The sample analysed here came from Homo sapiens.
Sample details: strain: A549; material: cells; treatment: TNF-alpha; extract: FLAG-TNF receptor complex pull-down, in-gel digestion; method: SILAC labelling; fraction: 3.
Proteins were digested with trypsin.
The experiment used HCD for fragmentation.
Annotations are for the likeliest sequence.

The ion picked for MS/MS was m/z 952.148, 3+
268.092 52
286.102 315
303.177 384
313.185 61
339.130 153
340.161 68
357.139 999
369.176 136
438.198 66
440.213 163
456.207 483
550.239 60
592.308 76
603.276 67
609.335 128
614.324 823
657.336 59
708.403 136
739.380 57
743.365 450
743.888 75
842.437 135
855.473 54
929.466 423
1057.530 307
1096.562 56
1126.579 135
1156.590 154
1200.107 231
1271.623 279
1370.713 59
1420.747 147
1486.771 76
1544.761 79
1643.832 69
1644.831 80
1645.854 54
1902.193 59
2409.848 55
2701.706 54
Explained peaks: 303.18 (y2 +QR), 614.32 (y5 +PVD), 743.37 (y6 +E), 842.44 (y7 +V), 929.47 (y8 +S), 1057.53 (y9 +Q), 1156.59 (y10 +V), 1271.62 (y11 +D), 1544.76 (y14 +SSV), 1643.83 (y15 +V), 1126.58 (y21^2), 1200.11 (y22^2 +F), 286.10 (b2 +[+42.0106]-DQ), 357.14 (b3 +A), 456.21 (b4 +V), 603.28 (b5 +F), 268.09 (b2-18), 339.13 (b3-18), 438.20 (b4-18), 340.16 (PQN internal), 440.21 (PVDQ internal), 609.34 (PQNGLV internal), 1644.83 (y15 M+1)
Best match: [+42.0106]-DQAVFPQNGLVVSSVDVQSVEPVDQR (prob. 0.99)
Elemental formula: C123H196N34O44
Monoisotopic mass: 2853.4145 Da
Intensity explained: 83%
Backbone bonds with an ion: 14 of 25
From protein: Major vault protein (MVP, Q14764)
Organism: Homo sapiens
Observed mass: 2853.422 Da